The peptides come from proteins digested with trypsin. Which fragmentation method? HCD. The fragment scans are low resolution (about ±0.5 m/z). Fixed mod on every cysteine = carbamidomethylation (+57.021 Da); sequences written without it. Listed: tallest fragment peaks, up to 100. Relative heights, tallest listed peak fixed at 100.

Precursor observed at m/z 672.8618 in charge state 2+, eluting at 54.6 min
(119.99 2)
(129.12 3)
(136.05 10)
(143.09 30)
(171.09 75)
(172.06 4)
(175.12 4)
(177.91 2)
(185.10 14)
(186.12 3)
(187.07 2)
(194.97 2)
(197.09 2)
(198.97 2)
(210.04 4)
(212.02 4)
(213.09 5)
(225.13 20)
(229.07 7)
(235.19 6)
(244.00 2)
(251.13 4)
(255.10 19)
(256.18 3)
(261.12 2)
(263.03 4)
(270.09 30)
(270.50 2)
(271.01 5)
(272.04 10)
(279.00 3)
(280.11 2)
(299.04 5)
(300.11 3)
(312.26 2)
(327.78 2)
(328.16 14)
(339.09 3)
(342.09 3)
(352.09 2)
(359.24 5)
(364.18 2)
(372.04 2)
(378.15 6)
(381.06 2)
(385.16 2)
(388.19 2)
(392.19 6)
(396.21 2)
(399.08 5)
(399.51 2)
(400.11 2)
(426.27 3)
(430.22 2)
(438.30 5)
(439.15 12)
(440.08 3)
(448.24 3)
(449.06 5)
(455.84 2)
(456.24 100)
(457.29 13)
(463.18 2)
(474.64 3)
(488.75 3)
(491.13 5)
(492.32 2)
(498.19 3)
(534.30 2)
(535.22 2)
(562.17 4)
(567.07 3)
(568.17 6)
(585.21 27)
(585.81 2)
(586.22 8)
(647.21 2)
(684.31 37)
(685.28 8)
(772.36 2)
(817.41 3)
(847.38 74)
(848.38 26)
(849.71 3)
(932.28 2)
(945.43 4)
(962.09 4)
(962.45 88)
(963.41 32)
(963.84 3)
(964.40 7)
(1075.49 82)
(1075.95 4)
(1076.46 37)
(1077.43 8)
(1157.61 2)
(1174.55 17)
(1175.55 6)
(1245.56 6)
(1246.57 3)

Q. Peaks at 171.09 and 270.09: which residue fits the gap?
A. Observed difference: 99.00. Matching residue: valine (V). Residue mass: 99.07.

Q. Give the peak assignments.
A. 136.05 -> imm. Y; 143.09 -> a2; 171.09 -> b2; 175.12 -> y1; 255.10 -> y2-NH3; 270.09 -> b3; 272.04 -> y2; 342.09 -> y3-NH3; 359.24 -> y3; 439.15 -> y4-NH3; 440.08 -> y4-NH3 M+1; 456.24 -> y4; 457.29 -> y4 M+1; 498.19 -> b5; 585.21 -> y5; 684.31 -> y6; 685.28 -> y6 M+1; 847.38 -> y7; 848.38 -> y7 M+1; 945.43 -> y8-NH3; 962.45 -> y8; 963.41 -> y8 M+1; 1075.49 -> y9; 1174.55 -> y10; 1175.55 -> y10 M+1; 1245.56 -> y11; 1246.57 -> y11 M+1

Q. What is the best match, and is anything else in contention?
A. VAVLDYVEPSPR
Assignment confidence: secure, 99%
Runners-up: none

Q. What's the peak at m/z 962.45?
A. The identity of the m/z 962.45 peak is y8: the last 8 residues (DYVEPSPR), charge 1+.

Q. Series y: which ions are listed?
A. y1, y2, y3, y4, y5, y6, y7, y8, y9, y10 and y11.

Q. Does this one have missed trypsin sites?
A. None were missed.

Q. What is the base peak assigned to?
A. At m/z 456.24 the ion is y4, which denotes the last 4 residues (PSPR), charge 1+.